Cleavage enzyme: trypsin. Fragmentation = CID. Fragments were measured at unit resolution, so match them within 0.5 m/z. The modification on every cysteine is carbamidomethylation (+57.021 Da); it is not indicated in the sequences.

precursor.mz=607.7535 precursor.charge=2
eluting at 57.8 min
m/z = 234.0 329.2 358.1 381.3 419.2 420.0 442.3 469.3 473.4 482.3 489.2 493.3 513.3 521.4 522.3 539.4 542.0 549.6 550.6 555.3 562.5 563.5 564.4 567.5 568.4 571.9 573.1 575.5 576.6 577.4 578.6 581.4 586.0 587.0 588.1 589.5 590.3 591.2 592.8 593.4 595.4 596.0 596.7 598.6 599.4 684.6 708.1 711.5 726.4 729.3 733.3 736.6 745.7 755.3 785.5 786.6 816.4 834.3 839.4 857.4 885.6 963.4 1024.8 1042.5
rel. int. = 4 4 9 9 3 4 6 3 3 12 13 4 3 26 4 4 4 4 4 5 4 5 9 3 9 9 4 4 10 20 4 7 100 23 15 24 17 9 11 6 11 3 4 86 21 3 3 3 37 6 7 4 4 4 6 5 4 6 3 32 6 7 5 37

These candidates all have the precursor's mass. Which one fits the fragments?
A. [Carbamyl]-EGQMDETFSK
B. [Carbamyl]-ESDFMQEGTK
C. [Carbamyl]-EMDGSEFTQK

A = [Carbamyl]-EGQMDETFSK. Matches among the b and y ions: 12 for A, 4 for B and 5 for C.

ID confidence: fairly high
Explained peaks:
| m/z | ion |
|---|---|
| 381.3 | y3 |
| 482.3 | y4 |
| 726.4 | y6 |
| 857.4 | y7 |
| 493.3 | y8^2 |
| 1042.5 | y9 |
| 358.1 | b3 |
| 489.2 | b4 |
| 733.3 | b6 |
| 834.3 | b7 |
| 593.4 | y5-18 |
| 839.4 | y7-18 |
| 816.4 | b7-18 |
| 963.4 | b8-18 |
| 598.6 | p-18^2 |